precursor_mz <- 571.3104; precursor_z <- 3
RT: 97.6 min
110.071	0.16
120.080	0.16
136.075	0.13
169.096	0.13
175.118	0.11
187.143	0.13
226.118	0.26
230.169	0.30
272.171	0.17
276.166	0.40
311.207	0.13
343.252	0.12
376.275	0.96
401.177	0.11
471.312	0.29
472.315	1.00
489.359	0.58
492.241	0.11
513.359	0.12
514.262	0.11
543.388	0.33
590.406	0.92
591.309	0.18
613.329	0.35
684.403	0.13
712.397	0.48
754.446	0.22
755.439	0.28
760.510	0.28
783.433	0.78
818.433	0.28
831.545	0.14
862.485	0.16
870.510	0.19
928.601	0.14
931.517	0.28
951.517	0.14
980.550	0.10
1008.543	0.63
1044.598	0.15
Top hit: VTC(+57.02)IGHIIGAVVTDTR, almost certain
PTMs: carbamidomethylation on C3
Theoretical neutral mass: 1710.9087 Da
Error: +0.4 ppm
Bonds covered: 7 of 15
From protein: Xanthine dehydrogenase/oxidase (XDH, Q9MYW6)
Protein positions: 659-674
Species: Felis catus
Measured neutral mass: 1710.909 Da
Fragment matches: immonium H at 110.071 | y(1) at 175.118 | y(2) at 276.166 | y(4) at 492.241 | y(5) at 591.309 | y(8) at 818.433 | y(9) at 931.517 | y(10) at 1044.598

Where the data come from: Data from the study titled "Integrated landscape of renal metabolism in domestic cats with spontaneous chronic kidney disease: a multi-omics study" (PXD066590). The biological source of the sample is Felis catus. The peptides result from digestion with trypsin. Note that the instrument was Orbitrap Fusion Lumos.